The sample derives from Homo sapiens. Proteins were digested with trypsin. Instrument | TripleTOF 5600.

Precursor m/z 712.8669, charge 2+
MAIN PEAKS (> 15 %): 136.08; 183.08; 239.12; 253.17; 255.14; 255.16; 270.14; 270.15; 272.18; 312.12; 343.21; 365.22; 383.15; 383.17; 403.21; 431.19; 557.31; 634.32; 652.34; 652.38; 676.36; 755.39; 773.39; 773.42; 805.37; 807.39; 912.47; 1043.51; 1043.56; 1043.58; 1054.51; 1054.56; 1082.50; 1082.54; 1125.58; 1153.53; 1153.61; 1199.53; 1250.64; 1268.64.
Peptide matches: {"[-17.0265]-QAEALRPFGEAPR": 0.99}
Modifications: cyclisation to pyroglutamate on the N-terminus; Elemental formula: C63H97N19O19; Precursor mass error: -1.1 ppm; Backbone bonds with an ion: 6 of 12; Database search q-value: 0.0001; Protein match: Glypican-1 (GPC1, P35052); Protein positions: 195-207; Residues whose order the peaks leave open: Q1-A2, L5-R6, P7-E10, P12-R13
Peak annotations: 272.18 [y2 +PR] | 343.21 [y3 +A] | 773.39 [y7] | 557.31 [y10++ +ALR] | 183.08 [b2 +[-17.0265]-QA] | 312.12 [b3 +E] | 383.15 [b4 +A] | 652.34 [b6 +LR] | 1082.54 [b10] | 255.14 [y2-NH3] | 755.39 [y7-H2O] | 912.47 [y8-NH3] | 634.32 [b6-H2O] | 431.19 [internal-PFGE]